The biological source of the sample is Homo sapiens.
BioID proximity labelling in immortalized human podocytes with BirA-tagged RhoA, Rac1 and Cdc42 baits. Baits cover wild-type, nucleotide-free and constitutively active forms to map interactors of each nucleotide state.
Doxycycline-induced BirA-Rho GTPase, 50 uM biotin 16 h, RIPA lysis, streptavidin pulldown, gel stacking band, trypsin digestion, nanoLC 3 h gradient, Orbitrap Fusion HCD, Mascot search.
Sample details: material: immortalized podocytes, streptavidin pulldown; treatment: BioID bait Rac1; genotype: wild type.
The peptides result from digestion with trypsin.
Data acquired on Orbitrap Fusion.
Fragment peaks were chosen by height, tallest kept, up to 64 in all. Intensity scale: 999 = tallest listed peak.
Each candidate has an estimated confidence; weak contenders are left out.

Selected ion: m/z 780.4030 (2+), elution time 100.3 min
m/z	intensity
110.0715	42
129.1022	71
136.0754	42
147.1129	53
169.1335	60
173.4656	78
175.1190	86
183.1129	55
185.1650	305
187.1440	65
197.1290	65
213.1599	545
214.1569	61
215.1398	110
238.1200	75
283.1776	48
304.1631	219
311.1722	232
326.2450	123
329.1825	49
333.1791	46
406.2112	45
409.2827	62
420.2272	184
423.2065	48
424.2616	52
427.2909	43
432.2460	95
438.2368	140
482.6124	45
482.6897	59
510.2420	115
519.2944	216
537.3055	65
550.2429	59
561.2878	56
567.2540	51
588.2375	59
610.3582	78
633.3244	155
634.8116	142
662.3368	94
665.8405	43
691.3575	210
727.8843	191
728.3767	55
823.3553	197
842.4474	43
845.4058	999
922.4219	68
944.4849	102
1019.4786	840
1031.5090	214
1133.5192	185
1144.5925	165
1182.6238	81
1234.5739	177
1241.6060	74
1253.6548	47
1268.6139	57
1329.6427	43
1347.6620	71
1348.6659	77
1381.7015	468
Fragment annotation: y1 +K 147.1129 | y3 +GE 333.1791 | y4 +V 432.2460 | y5 +E 561.2878 | y6 +T 662.3368 | y7 +C(cm) 823.3553 | y8 +V 922.4219 | y9 +P 1019.4786 | y9(2+) 510.2420 | y10 +N 1133.5192 | y10(2+) 567.2540 | y11 +T 1234.5739 | y12 +L 1347.6620 | b2 +IV 213.1599 | b3 +L 326.2450 | b4 +T 427.2909 | y1-18 129.1022 | y12-18 1329.6427 | b4-18 409.2827 | a2 185.1650 | int NPV 311.1722 | int LTN 329.1825 | int PVC(cm)TE 588.2375 | y12 iso1 1348.6659
Best candidate: IVLTNPVC(cm)TEVGEK [near certain, 99%]
PTMs: carboxymethylation on C8
Elemental formula: C67H114N16O24S
Calculated mass: 1558.7913 Da
Mass error: +0.1 ppm
Backbone bonds with an ion: 11 of 13
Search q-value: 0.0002
Neutral mass: 1558.791 Da